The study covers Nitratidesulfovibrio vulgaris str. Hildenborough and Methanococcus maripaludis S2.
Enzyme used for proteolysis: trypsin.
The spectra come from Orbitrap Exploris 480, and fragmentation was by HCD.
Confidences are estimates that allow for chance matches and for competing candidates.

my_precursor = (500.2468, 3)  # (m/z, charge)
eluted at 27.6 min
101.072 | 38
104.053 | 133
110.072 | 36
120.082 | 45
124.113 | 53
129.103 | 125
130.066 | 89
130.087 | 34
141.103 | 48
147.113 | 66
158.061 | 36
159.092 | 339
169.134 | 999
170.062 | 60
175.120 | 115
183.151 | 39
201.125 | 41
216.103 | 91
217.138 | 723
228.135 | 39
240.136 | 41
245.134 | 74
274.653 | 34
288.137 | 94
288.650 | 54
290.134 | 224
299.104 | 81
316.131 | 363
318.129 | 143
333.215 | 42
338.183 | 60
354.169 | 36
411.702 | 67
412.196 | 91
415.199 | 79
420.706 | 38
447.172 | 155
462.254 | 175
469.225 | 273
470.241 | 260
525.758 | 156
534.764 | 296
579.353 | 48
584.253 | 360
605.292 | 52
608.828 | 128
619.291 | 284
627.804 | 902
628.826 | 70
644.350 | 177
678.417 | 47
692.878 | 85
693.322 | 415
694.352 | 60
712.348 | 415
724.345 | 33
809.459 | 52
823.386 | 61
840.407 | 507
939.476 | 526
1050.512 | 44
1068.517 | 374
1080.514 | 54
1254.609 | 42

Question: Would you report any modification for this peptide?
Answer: No modifications to list.

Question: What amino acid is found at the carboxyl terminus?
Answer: The residue is arginine (R).

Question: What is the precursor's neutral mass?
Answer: 1497.719 Da, from (m/z − 1.00728) × 3.

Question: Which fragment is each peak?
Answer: 175.120 = y1, 338.183 = y2, 469.225 = y3, 584.253 = y4, 712.348 = y5, 840.407 = y6, 420.706 = y6++, 939.476 = y7, 470.241 = y7++, 1068.517 = y8, 534.764 = y8++, 1254.609 = y9, 627.804 = y9++, 693.322 = y10++, 245.134 = b2, 823.386 = y6-NH3, 411.702 = y6-H2O++, 412.196 = y6-NH3++, 1050.512 = y8-H2O, 525.758 = y8-H2O++, 619.291 = y9-NH3++, 217.138 = a2, 228.135 = internal-VQ, 288.137 = internal-WE-CO, 290.134 = internal-MW-CO, 316.131 = internal-WE, 318.129 = internal-MW, 415.199 = internal-WEV, 447.172 = internal-MWE, 101.072 = Q immonium, 104.053 = M immonium, 159.092 = W immonium

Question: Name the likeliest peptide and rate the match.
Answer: LMWEVQKDMYR
Estimated confidence: secure

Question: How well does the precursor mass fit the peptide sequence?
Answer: theoretical_mz=500.2442; error=+5.2 ppm.

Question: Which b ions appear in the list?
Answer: b2.